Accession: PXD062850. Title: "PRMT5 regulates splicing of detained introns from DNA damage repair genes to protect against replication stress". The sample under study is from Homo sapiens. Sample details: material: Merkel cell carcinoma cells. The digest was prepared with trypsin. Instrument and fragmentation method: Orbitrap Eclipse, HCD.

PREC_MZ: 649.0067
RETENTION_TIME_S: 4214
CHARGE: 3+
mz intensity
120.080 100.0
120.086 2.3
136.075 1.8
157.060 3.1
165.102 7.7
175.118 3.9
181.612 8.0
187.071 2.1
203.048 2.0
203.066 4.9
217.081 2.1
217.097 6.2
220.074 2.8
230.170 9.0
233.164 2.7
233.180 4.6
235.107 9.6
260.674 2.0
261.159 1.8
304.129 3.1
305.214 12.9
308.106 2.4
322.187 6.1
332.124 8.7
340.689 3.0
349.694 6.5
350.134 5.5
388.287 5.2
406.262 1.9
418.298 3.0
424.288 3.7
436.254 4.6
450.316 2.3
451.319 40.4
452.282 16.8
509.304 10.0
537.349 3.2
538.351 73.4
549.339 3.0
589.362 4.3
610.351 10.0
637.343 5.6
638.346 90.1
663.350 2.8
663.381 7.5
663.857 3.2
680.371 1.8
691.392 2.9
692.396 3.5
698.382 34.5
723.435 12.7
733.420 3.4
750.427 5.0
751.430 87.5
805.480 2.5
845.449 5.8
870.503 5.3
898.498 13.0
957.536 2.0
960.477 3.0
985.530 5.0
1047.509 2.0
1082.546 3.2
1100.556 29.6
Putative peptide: (tmtpro)-FGELFSDFC(cam)SK(tmtpro)
Certainty: almost certain
Modified residues: a TMTpro tag on the N-terminus, carbamidomethylation on C9 and a TMTpro tag on K11 | Calculated mass: 1943.9948 Da | Precursor error: +1.8 ppm | Backbone bonds with an ion: 10 of 10 | Protein match: Mediator of RNA polymerase II transcription subunit 12 (MED12, Q93074) | Residues: 989-999
Identified fragments:
- F immonium, 120.080
- b3, 638.346
- b4, 751.430
- y2, 538.351
- y1, 451.319
- y3, 698.382
- b7, 1100.556
- b1, 452.282
- b5, 898.498
- tag ion, 305.214
- a4, 723.435
- a3, 610.351
- b2, 509.304
- internal FS, 235.107
- internal FSD-H2O, 332.124
- y3^2+, 349.694
- internal FS-H2O, 217.097
- y4, 845.449
- internal FSD, 350.134
- a5, 870.503
- b6, 985.530
- internal SD, 203.066
- a1, 424.288
- b4-H2O, 733.420
- b7-H2O, 1082.546
- y3-H2O^2+, 340.689
- y5, 960.477
- internal LF-CO, 233.164
- internal FC(cam), 308.106
- internal GE, 187.071
- y6, 1047.509
- y2-H2O^2+, 260.674
- a6, 957.536
- internal LF, 261.159
- y3-H2O, 680.371